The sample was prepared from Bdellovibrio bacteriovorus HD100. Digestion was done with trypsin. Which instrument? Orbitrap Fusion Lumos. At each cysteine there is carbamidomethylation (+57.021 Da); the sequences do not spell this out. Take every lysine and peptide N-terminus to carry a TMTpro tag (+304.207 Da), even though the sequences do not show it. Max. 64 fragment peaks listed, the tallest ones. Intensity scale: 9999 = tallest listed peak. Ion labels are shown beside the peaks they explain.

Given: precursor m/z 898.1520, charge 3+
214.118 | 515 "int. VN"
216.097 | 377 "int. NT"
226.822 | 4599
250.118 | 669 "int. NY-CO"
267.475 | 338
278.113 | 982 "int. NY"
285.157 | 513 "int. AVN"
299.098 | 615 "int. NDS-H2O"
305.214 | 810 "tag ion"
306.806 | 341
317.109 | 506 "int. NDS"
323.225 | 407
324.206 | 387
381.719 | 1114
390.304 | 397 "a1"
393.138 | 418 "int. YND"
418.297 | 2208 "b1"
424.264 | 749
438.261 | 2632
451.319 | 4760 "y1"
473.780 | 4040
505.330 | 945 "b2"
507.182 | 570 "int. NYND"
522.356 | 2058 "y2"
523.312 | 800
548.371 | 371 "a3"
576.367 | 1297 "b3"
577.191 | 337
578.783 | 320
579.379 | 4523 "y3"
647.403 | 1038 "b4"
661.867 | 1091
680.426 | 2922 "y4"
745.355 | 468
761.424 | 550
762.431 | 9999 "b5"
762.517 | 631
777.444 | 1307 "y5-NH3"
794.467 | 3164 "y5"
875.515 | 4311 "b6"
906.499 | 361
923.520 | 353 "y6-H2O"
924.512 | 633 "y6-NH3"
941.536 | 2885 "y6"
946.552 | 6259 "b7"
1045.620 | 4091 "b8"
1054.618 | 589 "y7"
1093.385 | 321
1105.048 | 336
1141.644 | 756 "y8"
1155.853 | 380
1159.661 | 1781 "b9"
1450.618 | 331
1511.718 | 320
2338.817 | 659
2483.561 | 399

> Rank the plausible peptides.
1. ISAADIAVNYNDSLFNTGAK - 99%

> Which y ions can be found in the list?
y1, y2, y3, y4, y5, y6, y7 and y8.

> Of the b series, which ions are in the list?
b1, b2, b3, b4, b5, b6, b7, b8 and b9.

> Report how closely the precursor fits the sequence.
The calculated m/z comes out at 898.1528, for an error of -0.9 ppm.